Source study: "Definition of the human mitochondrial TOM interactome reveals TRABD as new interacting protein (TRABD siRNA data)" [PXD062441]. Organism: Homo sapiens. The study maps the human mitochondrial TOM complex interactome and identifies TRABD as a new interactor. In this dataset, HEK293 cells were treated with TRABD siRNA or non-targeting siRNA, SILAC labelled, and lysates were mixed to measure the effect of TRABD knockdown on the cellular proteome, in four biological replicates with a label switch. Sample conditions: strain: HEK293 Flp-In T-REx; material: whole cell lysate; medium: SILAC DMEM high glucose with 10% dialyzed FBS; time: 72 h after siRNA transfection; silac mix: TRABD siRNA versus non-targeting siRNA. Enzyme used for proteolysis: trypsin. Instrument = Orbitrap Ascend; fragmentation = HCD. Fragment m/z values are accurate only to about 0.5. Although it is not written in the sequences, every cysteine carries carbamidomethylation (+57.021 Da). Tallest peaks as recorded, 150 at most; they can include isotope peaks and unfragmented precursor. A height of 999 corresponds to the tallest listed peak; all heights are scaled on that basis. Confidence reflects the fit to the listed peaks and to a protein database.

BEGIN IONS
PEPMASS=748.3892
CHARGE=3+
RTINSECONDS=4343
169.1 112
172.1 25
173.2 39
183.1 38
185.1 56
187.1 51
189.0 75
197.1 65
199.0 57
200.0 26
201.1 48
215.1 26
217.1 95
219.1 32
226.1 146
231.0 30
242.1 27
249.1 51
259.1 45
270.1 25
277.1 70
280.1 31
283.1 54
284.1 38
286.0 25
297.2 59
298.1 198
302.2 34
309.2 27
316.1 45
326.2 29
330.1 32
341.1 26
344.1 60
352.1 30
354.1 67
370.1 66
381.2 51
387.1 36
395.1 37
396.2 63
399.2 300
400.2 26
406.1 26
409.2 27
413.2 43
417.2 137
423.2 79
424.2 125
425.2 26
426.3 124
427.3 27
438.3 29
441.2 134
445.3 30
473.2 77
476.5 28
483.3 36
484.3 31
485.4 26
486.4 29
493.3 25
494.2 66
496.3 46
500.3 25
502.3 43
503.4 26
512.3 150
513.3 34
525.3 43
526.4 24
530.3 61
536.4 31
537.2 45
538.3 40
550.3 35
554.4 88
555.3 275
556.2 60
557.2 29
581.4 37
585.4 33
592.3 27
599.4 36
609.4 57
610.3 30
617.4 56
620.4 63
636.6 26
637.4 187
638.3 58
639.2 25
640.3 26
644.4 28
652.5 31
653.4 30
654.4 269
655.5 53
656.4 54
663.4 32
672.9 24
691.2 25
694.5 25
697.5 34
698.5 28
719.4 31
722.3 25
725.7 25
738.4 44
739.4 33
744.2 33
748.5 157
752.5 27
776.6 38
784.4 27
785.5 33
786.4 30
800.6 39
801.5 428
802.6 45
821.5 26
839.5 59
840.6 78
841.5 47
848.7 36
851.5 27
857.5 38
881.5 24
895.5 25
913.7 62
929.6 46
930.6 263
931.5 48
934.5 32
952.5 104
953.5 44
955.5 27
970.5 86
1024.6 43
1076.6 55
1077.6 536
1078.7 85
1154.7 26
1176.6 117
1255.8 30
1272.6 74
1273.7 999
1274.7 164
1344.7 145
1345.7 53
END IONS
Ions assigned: y1+ (185.1), y3+ (426.3), y4+ (555.3), y5+ (654.4), y6+ (801.5), y7+ (930.6), y8+ (1077.6), y9+ (1176.6), y10+ (1273.7), y11+ (1344.7), b2+ (217.1), b3+ (316.1), b4+ (417.2), b5+ (530.3), b6+ (617.4), b10+ (970.5), b4-H2O+ (399.2), b5-H2O+ (512.3), b6-H2O+ (599.4), b7-H2O+ (656.4), b9-H2O+ (881.5), b10-H2O+ (952.5), y2+ or b3-H2O+ (298.1), y10++ or y5-NH3+ (637.4), b4-H2O+ 13C (400.2), y3+ 13C (427.3), b5-H2O+ 13C (513.3), y4+ 13C (556.2), y5+ 13C (655.5), y6+ 13C (802.6), y7+ 13C (931.5), y8+ 13C (1078.7), y10+ 13C (1274.7), y11+ 13C (1345.7)
Candidates:
#1 DTVTISGPQAPVFEFVEQLR(+10) [almost certain]
Molecular formula: C95[13C]6H157N21[15N]4O32; Monoisotopic mass: 2242.1509 Da; Matched intensity: 52%; Cleavages seen: 15 of 19; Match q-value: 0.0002; Protein: Fatty acid synthase (FASN, P49327); Protein positions: 647-666; Organism: Homo sapiens; Measured neutral mass: 2242.146 Da; Order not shown by the fragments: D1-T2, G7-Q9, Q18-L19